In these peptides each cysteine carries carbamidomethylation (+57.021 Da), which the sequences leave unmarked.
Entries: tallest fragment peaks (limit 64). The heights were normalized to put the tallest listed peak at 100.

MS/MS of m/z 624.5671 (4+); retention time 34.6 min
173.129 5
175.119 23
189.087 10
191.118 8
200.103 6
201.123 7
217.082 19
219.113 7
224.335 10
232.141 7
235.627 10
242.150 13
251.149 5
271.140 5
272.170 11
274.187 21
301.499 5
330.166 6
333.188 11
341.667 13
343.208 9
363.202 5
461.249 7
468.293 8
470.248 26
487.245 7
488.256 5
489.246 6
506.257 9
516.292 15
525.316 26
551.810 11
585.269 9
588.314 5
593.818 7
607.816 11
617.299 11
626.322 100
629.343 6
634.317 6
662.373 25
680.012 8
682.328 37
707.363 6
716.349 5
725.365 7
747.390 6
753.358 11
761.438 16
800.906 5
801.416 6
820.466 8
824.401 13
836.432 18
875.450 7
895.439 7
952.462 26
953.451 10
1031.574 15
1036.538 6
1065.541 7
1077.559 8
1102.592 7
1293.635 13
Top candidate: TDLQPRPIDAADHLGAAAPDHTGR
Confidence: very high, 99%
Modified residues: none | Molecular formula: C105H167N35O36 | Error: +3.2 ppm | Share of listed intensity explained: 41% | Cleavages seen: 16 of 23 | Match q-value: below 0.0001 | Measured neutral mass: 2494.239 Da | Residues whose order the peaks leave open: T1-D2, P5-D9, A10-D12
Annotated peaks: y1 at 175.119 | a2 at 189.087 | internal GAA at 200.103 | b2 at 217.082 | y2 at 232.141 | y4++ at 235.627 | internal LGA at 242.150 | internal GAAA at 271.140 | b3 at 330.166 | y3 at 333.188 | y6++ at 341.667 | y4 at 470.248 | y15+++ at 487.245 | y5 at 585.269 | y20+++ at 680.012 | y6 at 682.328 | y7 at 753.358 | b15++ at 800.906 | y8 at 824.401 | b16++ at 836.432 | y9 at 895.439 | y10 at 952.462 | b9 at 1036.538 | y11 at 1065.541 | b12 at 1293.635

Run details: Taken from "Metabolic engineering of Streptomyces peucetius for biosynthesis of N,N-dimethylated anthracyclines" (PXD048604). This sample is of Streptomyces peucetius subsp. caesius origin. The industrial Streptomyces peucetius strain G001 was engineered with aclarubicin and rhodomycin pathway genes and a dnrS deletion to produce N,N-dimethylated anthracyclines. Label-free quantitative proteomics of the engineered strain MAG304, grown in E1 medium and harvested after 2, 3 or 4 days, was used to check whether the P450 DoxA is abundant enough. Proteins were digested with trypsin. Peptides were fragmented with HCD and the spectra were recorded on Q Exactive HF.